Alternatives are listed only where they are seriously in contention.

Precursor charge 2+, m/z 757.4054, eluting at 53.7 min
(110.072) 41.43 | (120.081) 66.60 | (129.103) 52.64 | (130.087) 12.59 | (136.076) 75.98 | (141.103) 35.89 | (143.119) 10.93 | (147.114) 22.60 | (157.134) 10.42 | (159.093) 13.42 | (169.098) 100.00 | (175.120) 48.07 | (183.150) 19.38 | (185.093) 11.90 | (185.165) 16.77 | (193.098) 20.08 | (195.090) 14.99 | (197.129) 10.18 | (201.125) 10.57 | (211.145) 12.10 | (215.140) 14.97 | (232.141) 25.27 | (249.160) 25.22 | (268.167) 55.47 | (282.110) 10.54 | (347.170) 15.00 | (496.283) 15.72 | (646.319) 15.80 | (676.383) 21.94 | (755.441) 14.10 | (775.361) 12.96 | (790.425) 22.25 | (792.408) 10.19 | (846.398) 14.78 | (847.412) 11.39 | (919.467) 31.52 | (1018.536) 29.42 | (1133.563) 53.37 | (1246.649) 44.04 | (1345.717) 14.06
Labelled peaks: 120.08 immonium F, 141.10 a(2), 169.10 b(2), 175.12 y(1), 268.17 b(3), 496.28 b(5), 676.38 y(5), 790.43 y(6), 919.47 y(7), 1018.54 y(8), 1133.56 y(9), 1246.65 y(10), 1345.72 y(11)
Shortlist:
  PAVLDVENPEFKR: 0.99
PTMs: none
Mass error: +1.7 ppm
Share of listed intensity explained: 51%
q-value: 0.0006
Protein: magnesium-protoporphyrin IX monomethyl ester (oxidative) cyclase (Q7XJI6)
Residues: 228-240
Neutral mass: 1512.796 Da
Peptide ends: one end was not made by the enzyme

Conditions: Proteolysis was carried out with trypsin. Dissociation method: HCD.